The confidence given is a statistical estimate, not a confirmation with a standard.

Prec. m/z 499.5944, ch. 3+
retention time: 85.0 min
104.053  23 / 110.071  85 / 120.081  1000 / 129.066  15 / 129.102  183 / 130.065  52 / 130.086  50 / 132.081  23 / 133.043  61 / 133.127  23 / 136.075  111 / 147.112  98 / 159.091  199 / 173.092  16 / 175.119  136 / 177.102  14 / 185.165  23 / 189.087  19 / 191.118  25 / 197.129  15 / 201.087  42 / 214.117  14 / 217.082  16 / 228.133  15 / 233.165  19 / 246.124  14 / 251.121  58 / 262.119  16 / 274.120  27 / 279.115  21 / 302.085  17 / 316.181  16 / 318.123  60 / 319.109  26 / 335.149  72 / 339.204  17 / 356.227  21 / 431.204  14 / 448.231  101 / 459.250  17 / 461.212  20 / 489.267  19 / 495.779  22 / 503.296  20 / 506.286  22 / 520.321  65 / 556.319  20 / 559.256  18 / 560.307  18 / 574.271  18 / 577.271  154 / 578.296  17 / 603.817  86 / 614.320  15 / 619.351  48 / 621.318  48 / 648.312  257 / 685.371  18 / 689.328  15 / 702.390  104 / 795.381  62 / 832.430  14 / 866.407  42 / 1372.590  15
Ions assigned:
imm. F	120.081
y5+	648.312
y4+	577.271
y1+	175.119
b6+	702.390
y3+	448.231
y2+	335.149
y6+	795.381
imm. C(cam)	133.043
y2-NH3+	318.123
internal AE	201.087
y7+	866.407
internal LC(+57.02)	274.120
b3+	356.227
internal NFQA	461.212
b4+	503.296
b6-NH3+	685.371
b3-NH3+	339.204
internal NF	262.119
internal AE-CO	173.092
b5++	316.181
internal LN	228.133
y3-NH3+	431.204
b7-NH3+	832.430
Hits:
- KLNFQAFAELC(+57.02)R, high, 99%
Error: +0.5 ppm
Intensity explained: 59%
Bond coverage: 9 of 11
Organism: Homo sapiens
Measured neutral mass: 1495.761 Da
Order taken from the database: K1-N3

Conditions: The sample originates from Homo sapiens. Conditions of this sample: material: cultured cells; fraction: HILIC fraction 12. Proteolysis was carried out with trypsin. Fragment ions were generated by HCD.